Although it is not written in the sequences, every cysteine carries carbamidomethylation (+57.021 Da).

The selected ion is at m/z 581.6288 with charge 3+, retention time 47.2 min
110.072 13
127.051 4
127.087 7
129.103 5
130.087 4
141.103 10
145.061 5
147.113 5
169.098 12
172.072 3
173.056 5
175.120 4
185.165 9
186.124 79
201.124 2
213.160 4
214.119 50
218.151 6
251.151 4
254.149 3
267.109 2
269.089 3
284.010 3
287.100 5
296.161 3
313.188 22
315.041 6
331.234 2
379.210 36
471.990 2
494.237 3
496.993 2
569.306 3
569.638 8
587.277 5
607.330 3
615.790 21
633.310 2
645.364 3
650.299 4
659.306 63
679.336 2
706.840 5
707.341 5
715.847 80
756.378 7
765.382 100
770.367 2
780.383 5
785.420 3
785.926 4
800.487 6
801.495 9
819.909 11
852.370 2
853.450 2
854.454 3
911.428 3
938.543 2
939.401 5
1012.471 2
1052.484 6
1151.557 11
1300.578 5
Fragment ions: int SG-H2O at 127.051, int SG at 145.061, y1 at 175.120, int VL-CO at 185.165, a2 at 186.124, int LS at 201.124, int VL at 213.160, b2 at 214.119, b3-NH3 at 296.161, b3 at 313.188, y3 at 379.210, y4 at 494.237, y10++ at 587.277, y11++ at 615.790, y5-NH3 at 633.310, y12-H2O++ at 650.299, y12++ at 659.306, y13-H2O++ at 706.840, y13-NH3++ at 707.341, y13++ at 715.847, b14++ at 756.378, y14++ at 765.382, y6-NH3 at 780.383, y7-NH3 at 911.428, y8-NH3 at 1012.471, y12-NH3 at 1300.578
Proposed sequence: NVVLSGGSTMFRDFGR
Confidence: high, 99%
Calculated mass: 1741.8570 Da | Precursor mass error: +4.3 ppm | Share of listed intensity explained: 73% | Bond coverage: 9 of 15 | Protein: Actin-related protein 3B (ACTR3B, Q9P1U1) | Species: Homo sapiens | Neutral mass: 1741.865 Da | Residues the ladder does not order: N1-V2, G7-R12

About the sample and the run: The sample material stems from Homo sapiens. Digestion was done with trypsin. The technique used to fragment the peptides was HCD.